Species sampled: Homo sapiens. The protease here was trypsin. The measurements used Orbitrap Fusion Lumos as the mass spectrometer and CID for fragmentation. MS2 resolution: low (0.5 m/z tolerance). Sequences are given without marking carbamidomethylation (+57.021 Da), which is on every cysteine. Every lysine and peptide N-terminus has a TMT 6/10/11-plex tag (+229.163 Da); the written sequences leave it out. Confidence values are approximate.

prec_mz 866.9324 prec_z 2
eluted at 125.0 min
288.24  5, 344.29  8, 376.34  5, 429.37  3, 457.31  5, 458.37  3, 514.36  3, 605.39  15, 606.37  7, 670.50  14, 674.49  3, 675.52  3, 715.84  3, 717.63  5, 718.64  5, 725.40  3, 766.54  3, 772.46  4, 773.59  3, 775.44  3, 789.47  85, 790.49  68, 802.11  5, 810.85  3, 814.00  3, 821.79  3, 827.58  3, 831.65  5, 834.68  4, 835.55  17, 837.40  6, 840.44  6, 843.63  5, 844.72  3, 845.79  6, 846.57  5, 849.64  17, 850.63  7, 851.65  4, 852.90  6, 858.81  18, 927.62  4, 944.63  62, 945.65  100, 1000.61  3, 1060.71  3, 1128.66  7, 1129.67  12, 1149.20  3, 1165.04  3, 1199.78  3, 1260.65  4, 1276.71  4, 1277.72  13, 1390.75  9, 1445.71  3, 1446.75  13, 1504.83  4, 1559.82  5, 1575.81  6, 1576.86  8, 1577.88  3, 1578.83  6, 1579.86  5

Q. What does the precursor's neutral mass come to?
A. Computed: 1731.850 Da. Method: (m/z − 1.00728) × 2.

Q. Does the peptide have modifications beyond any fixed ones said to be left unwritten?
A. No, nothing to report.

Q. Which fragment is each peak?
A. 288.24 [y2]; 605.39 [y5]; 944.63 [y8]; 1276.71 [y11]; 344.29 [b1]; 514.36 [b3]; 674.49 [b4]; 789.47 [b5]; 1128.66 [b8]; 1445.71 [b11]; 927.62 [y8-NH3]; 772.46 [b5-NH3]; 429.37 [a2]; 858.81 [prec-NH3++]; 606.37 [y5 iso1]

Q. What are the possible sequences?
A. NLGCDPLEMGELR
Probability correct: 99%

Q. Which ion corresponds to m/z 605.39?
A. m/z 605.39 is identified as y5, representing the last 5 residues (MGELR), charge 1+.

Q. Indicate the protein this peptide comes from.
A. Peroxisomal ATPase PEX6 (PEX6, Q13608), residues 280 to 292.

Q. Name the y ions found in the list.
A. y2, y5, y8 and y11.

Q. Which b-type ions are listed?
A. b1, b3, b4, b5, b8 and b11.